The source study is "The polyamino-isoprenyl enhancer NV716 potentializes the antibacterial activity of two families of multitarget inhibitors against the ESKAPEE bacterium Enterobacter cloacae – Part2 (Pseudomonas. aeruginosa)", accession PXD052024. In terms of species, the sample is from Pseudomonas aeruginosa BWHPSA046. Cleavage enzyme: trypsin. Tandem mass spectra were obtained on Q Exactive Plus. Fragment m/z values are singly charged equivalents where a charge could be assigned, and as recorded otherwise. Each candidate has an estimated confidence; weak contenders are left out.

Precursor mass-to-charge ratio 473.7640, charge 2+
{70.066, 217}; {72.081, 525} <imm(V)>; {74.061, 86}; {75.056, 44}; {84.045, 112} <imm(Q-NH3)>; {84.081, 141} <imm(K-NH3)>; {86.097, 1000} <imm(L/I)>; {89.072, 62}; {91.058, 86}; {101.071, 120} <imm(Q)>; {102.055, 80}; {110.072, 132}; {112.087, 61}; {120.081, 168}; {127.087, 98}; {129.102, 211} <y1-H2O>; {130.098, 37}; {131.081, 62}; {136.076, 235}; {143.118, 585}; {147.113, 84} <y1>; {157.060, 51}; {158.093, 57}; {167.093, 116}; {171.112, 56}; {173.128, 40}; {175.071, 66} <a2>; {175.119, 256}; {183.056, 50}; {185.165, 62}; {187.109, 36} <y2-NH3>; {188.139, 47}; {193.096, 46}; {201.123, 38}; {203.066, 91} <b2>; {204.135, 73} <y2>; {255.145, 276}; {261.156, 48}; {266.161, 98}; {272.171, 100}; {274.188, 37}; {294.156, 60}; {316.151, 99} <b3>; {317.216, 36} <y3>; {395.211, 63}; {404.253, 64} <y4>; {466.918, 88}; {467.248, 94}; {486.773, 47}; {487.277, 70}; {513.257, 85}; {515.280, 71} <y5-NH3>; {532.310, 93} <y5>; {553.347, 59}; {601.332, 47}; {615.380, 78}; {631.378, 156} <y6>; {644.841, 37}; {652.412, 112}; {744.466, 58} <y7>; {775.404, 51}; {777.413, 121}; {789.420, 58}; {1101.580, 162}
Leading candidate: SDLVQSIGK (prob. 0.99)
Precursor mass error: +0.4 ppm
Bonds covered: 7 of 8
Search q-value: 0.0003
Protein: Probable RNA-binding protein PA4753 (PA4753, P95453)
Position in protein: 72-80
Species: Pseudomonas aeruginosa
Order not fixed by the main ion series: S1-D2